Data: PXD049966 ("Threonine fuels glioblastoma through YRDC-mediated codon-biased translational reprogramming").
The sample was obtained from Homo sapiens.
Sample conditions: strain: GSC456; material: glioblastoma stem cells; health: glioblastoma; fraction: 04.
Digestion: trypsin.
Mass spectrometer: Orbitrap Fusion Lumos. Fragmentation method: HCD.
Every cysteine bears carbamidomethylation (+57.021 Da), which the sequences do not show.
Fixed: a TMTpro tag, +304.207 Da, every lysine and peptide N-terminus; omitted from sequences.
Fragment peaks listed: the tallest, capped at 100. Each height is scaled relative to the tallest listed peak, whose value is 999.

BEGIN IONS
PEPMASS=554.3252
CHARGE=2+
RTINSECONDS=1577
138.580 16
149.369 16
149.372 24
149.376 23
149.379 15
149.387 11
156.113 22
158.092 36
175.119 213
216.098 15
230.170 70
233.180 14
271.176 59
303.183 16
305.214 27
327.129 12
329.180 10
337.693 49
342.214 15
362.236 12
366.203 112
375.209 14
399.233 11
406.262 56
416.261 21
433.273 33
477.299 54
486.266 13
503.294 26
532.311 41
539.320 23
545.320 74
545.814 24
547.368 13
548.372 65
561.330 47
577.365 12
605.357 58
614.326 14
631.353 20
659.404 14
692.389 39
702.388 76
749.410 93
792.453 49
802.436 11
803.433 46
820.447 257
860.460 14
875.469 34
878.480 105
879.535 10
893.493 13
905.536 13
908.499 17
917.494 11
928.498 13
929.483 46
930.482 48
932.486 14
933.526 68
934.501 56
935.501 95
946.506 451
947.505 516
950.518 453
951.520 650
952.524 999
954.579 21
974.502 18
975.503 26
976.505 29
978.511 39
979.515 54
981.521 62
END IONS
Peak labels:
175.12 → y1+ +R
416.26 → y4+ +GAL
503.29 → y5+ +S
631.35 → y6+ +Q
702.39 → y7+ +A
406.26 → b1+ +T
477.30 → b2+ +A
605.36 → b3+ +Q
692.39 → b4+ +S
749.41 → b5+ +G
820.45 → b6+ +A
933.53 → b7+ +L
158.09 → y1-NH3+
271.18 → y2-NH3+
342.21 → y3-NH3+
399.23 → y4-NH3+
486.27 → y5-NH3+
614.33 → y6-NH3+
802.44 → b6-H2O+
577.37 → a3+
792.45 → a6+
905.54 → a7+
545.32 → precursor-H2O++
545.81 → precursor-NH3++
216.10 → int. SGA
329.18 → int. SGAL
305.21 → whole tag
Call: TAQSGALR, probability 99%
Elemental formula: C40[13C]7H83N13[15N]2O15
Calculated monoisotopic mass: 1106.6369 Da
Precursor error: -0.9 ppm
Matched intensity: 23%
Bonds covered: 7 of 7
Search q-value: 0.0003
Source protein: Alpha-taxilin (TXLNA, P40222)
Species: Homo sapiens